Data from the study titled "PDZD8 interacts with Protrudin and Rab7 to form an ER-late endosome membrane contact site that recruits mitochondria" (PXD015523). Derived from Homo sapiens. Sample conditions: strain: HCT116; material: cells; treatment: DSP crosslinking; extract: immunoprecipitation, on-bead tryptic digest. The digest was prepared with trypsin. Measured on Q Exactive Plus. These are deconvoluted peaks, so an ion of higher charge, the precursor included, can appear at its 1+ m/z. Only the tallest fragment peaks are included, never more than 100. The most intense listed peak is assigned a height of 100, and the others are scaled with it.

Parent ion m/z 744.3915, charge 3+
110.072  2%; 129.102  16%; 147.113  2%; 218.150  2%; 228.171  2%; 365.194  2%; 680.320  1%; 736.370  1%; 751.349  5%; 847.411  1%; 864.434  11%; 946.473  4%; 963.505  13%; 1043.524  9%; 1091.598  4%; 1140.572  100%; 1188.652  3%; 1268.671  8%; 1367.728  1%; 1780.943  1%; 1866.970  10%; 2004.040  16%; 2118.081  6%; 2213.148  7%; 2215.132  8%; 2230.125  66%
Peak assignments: 147.113 -> y1, 218.150 -> y2, 946.473 -> y9, 1043.524 -> y10, 1140.572 -> y11, 1268.671 -> y12, 1367.728 -> y13, 1866.970 -> y18, 2004.040 -> y19, 2118.081 -> y20, 365.194 -> b3, 751.349 -> b7, 864.434 -> b8, 963.505 -> b9, 1091.598 -> b10, 1188.652 -> b11, 129.102 -> y1-H2O, 847.411 -> b8-NH3, 228.171 -> VK internal, 110.072 -> immonium H
Candidates, best first:
1) INHSNNAIVKPPEMTPQAAAK, probability 0.99
Formula: C96H159N29O30S | Precursor error: -0.1 ppm | Protein: Splicing regulatory glutamine/lysine-rich protein 1 (SREK1, Q8WXA9) | Protein positions: 137-157 | Precursor neutral mass: 2230.153 Da